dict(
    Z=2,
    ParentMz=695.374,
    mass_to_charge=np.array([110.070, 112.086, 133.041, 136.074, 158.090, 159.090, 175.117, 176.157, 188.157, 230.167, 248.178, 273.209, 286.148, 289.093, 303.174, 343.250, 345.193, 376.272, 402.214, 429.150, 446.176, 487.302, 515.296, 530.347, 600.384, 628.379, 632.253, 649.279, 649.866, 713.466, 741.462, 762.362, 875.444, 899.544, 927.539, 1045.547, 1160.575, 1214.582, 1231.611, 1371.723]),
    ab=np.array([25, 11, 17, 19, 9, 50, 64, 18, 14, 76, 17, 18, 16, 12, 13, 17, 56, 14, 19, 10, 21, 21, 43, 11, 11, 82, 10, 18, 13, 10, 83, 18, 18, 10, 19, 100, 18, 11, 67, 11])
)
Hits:
1. (tmt)-DGLLLWC(cam)QR (almost certain)
Mods: a TMT 6/10/11-plex tag on the N-terminus and carbamidomethylation on C7
Theoretical neutral mass: 1388.7437 Da
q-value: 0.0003
Taxon: Nematostella vectensis
Neutral mass: 1388.733 Da
Matched peaks: 112.086: immonium R-NH3, 133.041: immonium C(cam), 158.090: y1-NH3, 159.090: immonium W, 175.117: y1, 230.167: whole tag, 286.148: y2-NH3, 289.093: internal C(cam)Q, 303.174: y2, 345.193: b1, 402.214: b2, 446.176: y3-NH3, 487.302: a3, 515.296: b3, 600.384: a4, 628.379: b4, 632.253: y4-NH3, 649.279: y4, 713.466: a5, 741.462: b5, 762.362: y5, 875.444: y6, 899.544: a6, 927.539: b6, 1045.547: y8

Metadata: The sample is from Nematostella vectensis. Experimental condition: material: decellularized mesoglea (extracellular matrix). Digestion was done with trypsin. Instrument for these spectra: Q Exactive.